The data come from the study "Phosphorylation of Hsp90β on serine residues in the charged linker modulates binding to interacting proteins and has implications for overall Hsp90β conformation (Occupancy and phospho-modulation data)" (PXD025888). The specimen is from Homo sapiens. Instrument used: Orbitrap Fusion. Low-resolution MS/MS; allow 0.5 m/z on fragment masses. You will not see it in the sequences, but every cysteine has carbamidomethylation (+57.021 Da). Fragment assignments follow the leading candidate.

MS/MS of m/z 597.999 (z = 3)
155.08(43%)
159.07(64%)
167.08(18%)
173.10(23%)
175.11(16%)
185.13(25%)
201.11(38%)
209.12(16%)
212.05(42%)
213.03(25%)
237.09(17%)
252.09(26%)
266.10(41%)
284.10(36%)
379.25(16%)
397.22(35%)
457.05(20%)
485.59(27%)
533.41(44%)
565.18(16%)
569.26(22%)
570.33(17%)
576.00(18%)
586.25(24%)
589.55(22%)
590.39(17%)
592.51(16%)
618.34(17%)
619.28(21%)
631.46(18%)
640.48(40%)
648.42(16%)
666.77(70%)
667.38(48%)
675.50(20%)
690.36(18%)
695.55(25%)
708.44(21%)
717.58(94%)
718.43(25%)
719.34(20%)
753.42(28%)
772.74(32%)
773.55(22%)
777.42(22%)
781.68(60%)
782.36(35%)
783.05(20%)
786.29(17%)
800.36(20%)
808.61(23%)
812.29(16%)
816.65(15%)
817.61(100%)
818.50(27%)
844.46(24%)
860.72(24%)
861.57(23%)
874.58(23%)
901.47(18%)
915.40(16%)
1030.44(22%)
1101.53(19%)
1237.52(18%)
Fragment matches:
ion	m/z
y1 +K[+8.0142]	155.08
y2 +E	284.10
y3 +L	397.22
y4 +K[+8.0142]	533.41
y5 +D	648.42
y7 +PV	844.46
y10++ +R[+10.0083]PQ	618.34
y11++ +P	666.77
y12++ +T	717.58
y13++ +E	781.68
y14++ +A	817.61
b2 +AS	159.07
y2-H2O	266.10
y3-H2O	379.25
y12-H2O++	708.44
y14-H2O++	808.61
b3-H2O	212.05
Top candidate: ASAETPR[+10.0083]PQPVDK[+8.0142]LEK[+8.0142]
Match probability: 99%
Formula: C58[13C]18H128N14[15N]8O26 | Share of listed intensity explained: 41% | Cleavages seen: 11 of 15 | Protein: RING finger protein 214 (RNF214, Q8ND24) | Position in protein: 542-557 | Species: Homo sapiens | Precursor neutral mass: 1790.975 Da | Residues whose order the peaks leave open: A1-S2, R7-Q9, P10-V11